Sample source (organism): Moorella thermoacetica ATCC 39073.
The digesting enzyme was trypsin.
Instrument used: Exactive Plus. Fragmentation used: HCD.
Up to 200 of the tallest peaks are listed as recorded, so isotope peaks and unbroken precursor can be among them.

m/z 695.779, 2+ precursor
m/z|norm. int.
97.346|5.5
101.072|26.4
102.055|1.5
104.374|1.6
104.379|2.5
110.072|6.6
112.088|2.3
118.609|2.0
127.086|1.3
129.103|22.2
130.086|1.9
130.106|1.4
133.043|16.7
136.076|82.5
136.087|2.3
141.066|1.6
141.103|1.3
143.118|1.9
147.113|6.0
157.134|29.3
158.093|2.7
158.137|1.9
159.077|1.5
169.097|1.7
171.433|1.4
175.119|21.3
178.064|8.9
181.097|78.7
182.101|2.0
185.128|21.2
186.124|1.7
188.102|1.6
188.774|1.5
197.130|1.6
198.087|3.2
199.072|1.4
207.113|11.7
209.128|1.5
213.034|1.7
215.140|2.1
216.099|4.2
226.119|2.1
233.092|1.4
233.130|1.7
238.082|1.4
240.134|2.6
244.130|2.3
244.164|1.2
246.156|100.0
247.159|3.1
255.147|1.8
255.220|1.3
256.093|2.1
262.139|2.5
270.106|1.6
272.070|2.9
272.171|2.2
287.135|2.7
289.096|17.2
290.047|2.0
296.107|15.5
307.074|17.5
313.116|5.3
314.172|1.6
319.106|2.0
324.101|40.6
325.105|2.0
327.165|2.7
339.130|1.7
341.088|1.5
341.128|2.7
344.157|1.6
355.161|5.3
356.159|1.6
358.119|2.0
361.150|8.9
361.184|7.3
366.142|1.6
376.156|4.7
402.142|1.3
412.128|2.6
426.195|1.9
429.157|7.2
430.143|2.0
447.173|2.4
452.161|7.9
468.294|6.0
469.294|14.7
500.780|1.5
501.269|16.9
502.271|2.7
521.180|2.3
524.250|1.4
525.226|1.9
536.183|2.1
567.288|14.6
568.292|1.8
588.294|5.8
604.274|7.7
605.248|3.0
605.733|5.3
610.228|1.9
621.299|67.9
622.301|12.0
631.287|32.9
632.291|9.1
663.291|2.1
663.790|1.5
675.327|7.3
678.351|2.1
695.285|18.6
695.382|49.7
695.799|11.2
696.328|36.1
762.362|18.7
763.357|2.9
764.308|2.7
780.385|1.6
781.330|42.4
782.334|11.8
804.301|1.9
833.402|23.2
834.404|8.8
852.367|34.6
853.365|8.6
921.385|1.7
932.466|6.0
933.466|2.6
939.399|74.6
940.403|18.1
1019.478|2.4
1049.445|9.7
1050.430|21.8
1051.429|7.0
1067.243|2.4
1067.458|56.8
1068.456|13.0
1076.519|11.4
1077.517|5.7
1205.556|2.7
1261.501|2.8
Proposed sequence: YC[Carbamidomethyl]QSAC[Carbamidomethyl]PYDAR (99%)
Modifications: carbamidomethylation on C2 and carbamidomethylation on C6 | Formula: C57H83N17O20S2 | Monoisotopic mass: 1389.5442 Da | Matched intensity: 54% | Bonds covered: 9 of 10 | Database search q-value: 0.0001 | Protein match: 4Fe-4S ferredoxin, iron-sulfur binding protein (Moth_0451, Q2RLA7) | Location: 95-105 | Species: Moorella thermoacetica | Precursor neutral mass: 1389.543 Da
Peak labels:
246.156 → y2
136.076 → Y immonium
939.399 → y8
621.299 → y5
1067.458 → y9
781.330 → y6
324.101 → b2
852.367 → y7
101.072 → Q immonium
1050.430 → y9-NH3
175.119 → y1
940.403 → y8 13C
289.096 → internal C[Carbamidomethyl]Q
133.043 → C(cam) immonium
296.107 → a2
1068.456 → y9 13C
622.301 → y5 13C
782.334 → y6 13C
1049.445 → y9-H2O
853.365 → y7 13C
452.161 → b3
604.274 → y5-NH3
361.184 → y3
1051.429 → y9-NH3 13C
605.733 → y10-NH3++
216.099 → internal QS
198.087 → internal QS-H2O
247.159 → y2 13C
605.248 → y10-H2O++
287.135 → internal QSA
764.308 → y6-NH3
158.093 → y1-NH3
112.088 → R-NH3 immonium
521.180 → b4-H2O
536.183 → internal C[Carbamidomethyl]PYD
319.106 → internal SAC[Carbamidomethyl]
325.105 → b2 13C
525.226 → y9-H2O++
610.228 → b5
921.385 → y8-H2O
141.066 → internal SA-H2O
188.102 → internal QS-CO
344.157 → y3-NH3
159.077 → internal SA
524.250 → y4